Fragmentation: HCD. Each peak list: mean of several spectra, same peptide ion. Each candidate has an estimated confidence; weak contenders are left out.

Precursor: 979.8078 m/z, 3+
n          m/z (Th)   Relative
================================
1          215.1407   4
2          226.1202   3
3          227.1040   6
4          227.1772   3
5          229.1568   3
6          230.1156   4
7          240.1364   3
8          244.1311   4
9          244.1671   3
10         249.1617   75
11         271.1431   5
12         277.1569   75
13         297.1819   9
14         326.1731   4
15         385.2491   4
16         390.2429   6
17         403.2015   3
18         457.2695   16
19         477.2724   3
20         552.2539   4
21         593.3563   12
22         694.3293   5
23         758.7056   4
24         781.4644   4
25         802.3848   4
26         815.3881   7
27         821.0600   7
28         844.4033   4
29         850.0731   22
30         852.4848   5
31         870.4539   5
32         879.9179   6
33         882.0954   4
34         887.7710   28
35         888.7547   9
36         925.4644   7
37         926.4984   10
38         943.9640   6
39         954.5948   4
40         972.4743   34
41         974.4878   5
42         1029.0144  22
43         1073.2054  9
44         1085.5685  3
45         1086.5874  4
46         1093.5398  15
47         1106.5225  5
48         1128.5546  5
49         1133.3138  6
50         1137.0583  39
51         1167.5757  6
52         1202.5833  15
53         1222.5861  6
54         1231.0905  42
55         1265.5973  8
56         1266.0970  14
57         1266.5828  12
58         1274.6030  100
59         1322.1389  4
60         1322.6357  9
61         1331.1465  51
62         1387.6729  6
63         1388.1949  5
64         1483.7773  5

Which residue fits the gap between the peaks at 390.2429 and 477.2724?
A residue mass of 87.0320, that of serine (S), matches the observed gap of 87.0295.

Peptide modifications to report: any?
No modifications to list.

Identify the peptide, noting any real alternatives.
YLISGMSEIGKELESYWENDRYVR
Chance of being right: 99%
Could also be: none

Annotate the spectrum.
227.18: internal LI
249.16: a_2
277.16: b_2
297.18: y_4++
390.24: b_3
403.20: y_6-NH3++
477.27: b_4
593.36: y_4
694.33: y_10++
815.39: y_12++
850.07: y_21+++
879.92: y_13++
887.77: y_22+++
925.46: y_23+++
943.96: y_14++
972.47: y_15++
1029.01: y_16++
1093.54: y_17++
1106.52: b_19-H2O++
1137.06: y_18++
1202.58: y_19++
1222.59: y_20-NH3++
1231.09: y_20++
1265.60: y_21-H2O++
1266.10: y_21-NH3++
1266.58: y_21-NH3++ isotope
1274.60: y_21++
1322.14: y_22-H2O++
1322.64: y_22-NH3++
1331.15: y_22++